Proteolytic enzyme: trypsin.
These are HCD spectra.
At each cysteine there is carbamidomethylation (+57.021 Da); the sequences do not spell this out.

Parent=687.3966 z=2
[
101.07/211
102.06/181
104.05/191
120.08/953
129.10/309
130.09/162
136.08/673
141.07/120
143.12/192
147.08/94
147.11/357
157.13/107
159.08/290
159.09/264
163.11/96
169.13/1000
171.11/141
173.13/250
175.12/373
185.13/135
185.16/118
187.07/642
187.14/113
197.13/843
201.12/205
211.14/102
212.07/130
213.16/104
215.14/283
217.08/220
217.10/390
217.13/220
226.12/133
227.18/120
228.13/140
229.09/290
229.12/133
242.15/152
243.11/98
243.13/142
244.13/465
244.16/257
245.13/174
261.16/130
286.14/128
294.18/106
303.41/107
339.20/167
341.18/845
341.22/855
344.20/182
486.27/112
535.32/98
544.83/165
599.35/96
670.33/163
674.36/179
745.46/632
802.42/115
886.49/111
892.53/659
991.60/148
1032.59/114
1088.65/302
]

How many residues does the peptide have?
The peptide is 12 residues long.

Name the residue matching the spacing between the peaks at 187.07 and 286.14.
Here the gap is 99.07, a match for valine (V) with its residue mass of 99.07.

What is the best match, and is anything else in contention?
GEVPVFPIQIFK
Assignment confidence: confident, 99%

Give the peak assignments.
101.07: Q immonium
102.06: E immonium
120.08: F immonium
129.10: y1-H2O
130.09: y1-NH3
147.11: y1
159.08: a2
187.07: b2
286.14: b3
294.18: y2
339.20: PIQ internal
344.20: PVF internal
486.27: FPIQ internal
535.32: y4
544.83: y9^2+
599.35: PIQIF internal
745.46: y6
892.53: y7
991.60: y8
1088.65: y9

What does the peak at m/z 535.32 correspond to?
m/z 535.32, ion y4, the last 4 residues (QIFK), charge 1+.

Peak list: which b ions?
b2 and b3.

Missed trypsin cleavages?
Count: 0.

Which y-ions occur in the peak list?
y1, y2, y4, y6, y7, y8 and y9.